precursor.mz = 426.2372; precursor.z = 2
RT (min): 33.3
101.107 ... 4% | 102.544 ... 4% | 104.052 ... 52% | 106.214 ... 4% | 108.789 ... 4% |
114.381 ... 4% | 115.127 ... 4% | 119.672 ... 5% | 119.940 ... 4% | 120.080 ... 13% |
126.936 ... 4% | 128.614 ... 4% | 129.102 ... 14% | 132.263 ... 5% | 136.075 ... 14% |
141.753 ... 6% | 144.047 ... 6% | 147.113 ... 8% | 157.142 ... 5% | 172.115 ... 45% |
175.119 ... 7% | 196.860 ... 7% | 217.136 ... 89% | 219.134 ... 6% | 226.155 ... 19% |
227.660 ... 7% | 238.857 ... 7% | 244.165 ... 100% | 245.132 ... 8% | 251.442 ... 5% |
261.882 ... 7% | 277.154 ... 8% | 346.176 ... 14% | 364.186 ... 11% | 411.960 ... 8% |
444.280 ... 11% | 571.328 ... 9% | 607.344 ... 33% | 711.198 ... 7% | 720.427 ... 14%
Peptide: MLYSLPK (confidence 98%)
Modifications: none; Molecular formula: C40H66N8O10S; Explained intensity: 68%; Bonds covered: 5 of 6; Protein's organism: Flavobacterium johnsoniae; Neutral mass: 850.460 Da; Order not fixed by the main ion series: S4-L5
Fragment matches: immonium K 101.107, immonium M 104.052, y1-H2O 129.102, immonium Y 136.075, y1 147.113, a2 217.136, y2-H2O 226.155, y2 244.165, b2 245.132, internal LY 277.154, internal LYS-H2O 346.176, internal LYS 364.186, y4 444.280, y5 607.344, y6 720.427

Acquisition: Source species: Flavobacterium johnsoniae UW101. Experimental condition: strain: UW101; extract: SDS-PAGE gel bands, trypsin digest. Proteins were subjected to digestion with trypsin. Measured on Orbitrap Fusion Lumos.